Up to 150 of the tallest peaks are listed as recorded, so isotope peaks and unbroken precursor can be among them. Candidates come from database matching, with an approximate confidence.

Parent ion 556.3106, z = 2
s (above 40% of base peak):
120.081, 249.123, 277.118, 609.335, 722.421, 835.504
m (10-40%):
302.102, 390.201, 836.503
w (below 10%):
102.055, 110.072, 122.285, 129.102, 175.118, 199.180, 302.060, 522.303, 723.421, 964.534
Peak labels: 102.06 E immonium, 120.08 F immonium, 175.12 y1, 249.12 a2, 277.12 b2, 390.20 b3, 522.30 y4, 609.34 y5, 722.42 y6, 723.42 y6 13C, 835.50 y7, 836.50 y7 13C, 964.53 y8
Candidate peptides:
- FELLSSIFR [firm]
PTMs: none
Molecular formula: C53H82N12O14
Monoisotopic mass: 1110.6073 Da
Precursor mass error: -0.6 ppm
Explained intensity: 90%
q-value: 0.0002
Precursor neutral mass: 1110.607 Da
Order not shown by the fragments: S6-F8

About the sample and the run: Sample origin: Arabidopsis thaliana. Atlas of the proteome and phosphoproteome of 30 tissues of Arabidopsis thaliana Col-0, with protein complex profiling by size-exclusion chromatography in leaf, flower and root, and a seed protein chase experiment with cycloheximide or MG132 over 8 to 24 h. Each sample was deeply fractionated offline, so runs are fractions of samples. Experimental condition: strain: Columbia-0; genotype: wild type. Protein digestion was performed with trypsin. Spectra from Q Exactive HF, fragmentation method HCD.